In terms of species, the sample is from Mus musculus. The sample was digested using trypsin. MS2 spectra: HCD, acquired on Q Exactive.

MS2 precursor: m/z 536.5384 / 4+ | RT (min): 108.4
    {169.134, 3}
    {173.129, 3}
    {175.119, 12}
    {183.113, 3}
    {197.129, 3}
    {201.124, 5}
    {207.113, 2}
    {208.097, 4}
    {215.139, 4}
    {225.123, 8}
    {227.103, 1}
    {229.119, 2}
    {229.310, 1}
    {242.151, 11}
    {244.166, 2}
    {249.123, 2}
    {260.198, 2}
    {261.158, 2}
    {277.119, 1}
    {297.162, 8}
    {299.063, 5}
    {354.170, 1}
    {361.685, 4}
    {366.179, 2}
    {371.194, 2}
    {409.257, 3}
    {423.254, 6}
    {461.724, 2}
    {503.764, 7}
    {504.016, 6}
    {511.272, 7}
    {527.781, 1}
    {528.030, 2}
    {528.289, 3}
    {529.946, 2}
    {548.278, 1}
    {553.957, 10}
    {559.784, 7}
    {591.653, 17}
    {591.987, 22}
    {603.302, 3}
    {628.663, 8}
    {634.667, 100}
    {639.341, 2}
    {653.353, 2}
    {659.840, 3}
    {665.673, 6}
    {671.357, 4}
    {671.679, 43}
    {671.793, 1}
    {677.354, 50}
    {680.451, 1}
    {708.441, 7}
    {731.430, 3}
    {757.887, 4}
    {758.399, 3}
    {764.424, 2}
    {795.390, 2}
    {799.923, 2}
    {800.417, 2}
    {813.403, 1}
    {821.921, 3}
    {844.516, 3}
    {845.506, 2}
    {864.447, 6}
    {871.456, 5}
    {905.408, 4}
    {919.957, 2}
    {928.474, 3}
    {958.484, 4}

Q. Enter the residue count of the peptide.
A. A total of 18 residues.

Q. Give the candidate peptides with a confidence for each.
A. LQELQGRLSPVAEEFRDR [0.99]

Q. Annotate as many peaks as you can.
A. 169.134 (internal-PV-CO), 173.129 (internal-LS-CO), 175.119 (y1), 183.113 (internal-LS-H2O), 197.129 (internal-PV), 201.124 (internal-LS), 225.123 (b2-NH3), 242.151 (b2), 249.123 (internal-EF-CO), 277.119 (internal-EF), 297.162 (y4^2+), 354.170 (b3-NH3), 361.685 (y5^2+), 371.194 (b3), 461.724 (y7^2+), 511.272 (y13^3+), 553.957 (y14^3+), 559.784 (y9^2+), 591.653 (y15^3+), 591.987 (y15^3+ isotope), 603.302 (y10^2+), 634.667 (y16^3+), 659.840 (y11^2+), 677.354 (y17^3+), 757.887 (y13-NH3^2+), 821.921 (y14-NH3^2+), 905.408 (y7-NH3)

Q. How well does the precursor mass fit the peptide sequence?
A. The error is +2.9 ppm, given a calculated m/z of 536.5368.